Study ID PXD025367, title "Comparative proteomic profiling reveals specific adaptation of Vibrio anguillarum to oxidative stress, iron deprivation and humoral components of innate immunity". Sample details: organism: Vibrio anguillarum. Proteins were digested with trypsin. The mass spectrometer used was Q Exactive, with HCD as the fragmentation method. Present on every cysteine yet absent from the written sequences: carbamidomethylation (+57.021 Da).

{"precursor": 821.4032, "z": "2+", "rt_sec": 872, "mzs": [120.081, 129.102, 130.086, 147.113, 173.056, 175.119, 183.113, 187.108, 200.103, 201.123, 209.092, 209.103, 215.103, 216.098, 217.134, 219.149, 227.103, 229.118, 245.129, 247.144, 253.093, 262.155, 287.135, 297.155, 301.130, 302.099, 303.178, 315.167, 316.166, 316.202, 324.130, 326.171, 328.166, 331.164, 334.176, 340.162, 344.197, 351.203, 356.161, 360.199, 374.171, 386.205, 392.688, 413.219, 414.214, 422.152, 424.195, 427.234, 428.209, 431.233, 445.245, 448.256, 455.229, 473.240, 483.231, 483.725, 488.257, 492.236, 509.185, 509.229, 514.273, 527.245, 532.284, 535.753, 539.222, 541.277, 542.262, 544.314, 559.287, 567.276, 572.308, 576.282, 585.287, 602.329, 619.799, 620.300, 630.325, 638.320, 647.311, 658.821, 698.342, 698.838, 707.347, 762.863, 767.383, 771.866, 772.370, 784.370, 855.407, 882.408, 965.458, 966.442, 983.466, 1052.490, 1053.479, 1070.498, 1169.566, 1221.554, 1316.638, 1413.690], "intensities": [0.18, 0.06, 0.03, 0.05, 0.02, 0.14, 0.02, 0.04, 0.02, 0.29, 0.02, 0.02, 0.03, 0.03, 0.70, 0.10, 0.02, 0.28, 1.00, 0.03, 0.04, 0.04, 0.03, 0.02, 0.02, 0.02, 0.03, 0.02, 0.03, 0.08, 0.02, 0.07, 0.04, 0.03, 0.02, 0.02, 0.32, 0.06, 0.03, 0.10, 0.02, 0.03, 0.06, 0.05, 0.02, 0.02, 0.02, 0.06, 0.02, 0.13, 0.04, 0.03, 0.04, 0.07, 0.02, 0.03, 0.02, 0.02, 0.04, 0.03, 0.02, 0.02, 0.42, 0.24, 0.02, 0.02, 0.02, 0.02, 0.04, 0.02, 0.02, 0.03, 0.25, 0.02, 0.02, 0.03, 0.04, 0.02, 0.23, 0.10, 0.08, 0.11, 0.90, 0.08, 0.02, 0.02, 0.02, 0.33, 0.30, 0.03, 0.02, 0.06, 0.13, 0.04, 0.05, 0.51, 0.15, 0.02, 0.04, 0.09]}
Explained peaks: 175.119 -> y1 +R, 303.178 -> y2 +Q, 360.199 -> y3 +G, 431.233 -> y4 +A, 532.284 -> y5 +T, 647.311 -> y6 +D, 784.370 -> y7 +H, 392.688 -> y7(2+), 855.407 -> y8 +A, 428.209 -> y8(2+), 983.466 -> y9 +Q, 492.236 -> y9(2+), 1070.498 -> y10 +S, 535.753 -> y10(2+), 1169.566 -> y11 +V, 585.287 -> y11(2+), 1316.638 -> y12 +F, 658.821 -> y12(2+), 1413.690 -> y13 +P, 707.347 -> y13(2+), 771.866 -> y14(2+) +E, 229.118 -> b2 +VE, 326.171 -> b3 +P, 473.240 -> b4 +F, 572.308 -> b5 +V, 414.214 -> y4-NH3, 514.273 -> y5-H2O, 965.458 -> y9-H2O, 966.442 -> y9-NH3, 483.231 -> y9-H2O(2+), 483.725 -> y9-NH3(2+), 1052.490 -> y10-H2O, 1053.479 -> y10-NH3, 527.245 -> y10-NH3(2+), 576.282 -> y11-H2O(2+), 698.342 -> y13-H2O(2+), 698.838 -> y13-NH3(2+), 762.863 -> y14-H2O(2+), 455.229 -> b4-H2O, 201.123 -> a2, 445.245 -> a4, 544.314 -> a5, 187.108 -> int. VS, 200.103 -> int. QA, 209.092 -> int. EP-H2O, 209.103 -> int. AH, 216.098 -> int. SQ, 217.134 -> int. PF-CO, 219.149 -> int. FV-CO, 227.103 -> int. EP, 245.129 -> int. PF, 247.144 -> int. FV, 253.093 -> int. HD, 287.135 -> int. SQA, 297.155 -> int. VSQ-H2O, 315.167 -> int. VSQ, 316.166 -> int. FVS-H2O, 324.130 -> int. AHD, 334.176 -> int. FVS, 344.197 -> int. PFV, 356.161 -> int. EPF-H2O, 374.171 -> int. EPF, 386.205 -> int. VSQA, 424.195 -> int. SQAH, 559.287 -> int. PFVSQ, 630.325 -> int. PFVSQA, 120.081 -> immonium F, 772.370 -> y14(2+) 13C
Top candidate: VEPFVSQAHDTAGQR
Assignment confidence: very high
Competing matches: none found
PTMs: none | Chemical formula: C70H108N22O24 | Calculated monoisotopic mass: 1640.7907 Da | Explained intensity: 90% | Bonds covered: 14 of 14 | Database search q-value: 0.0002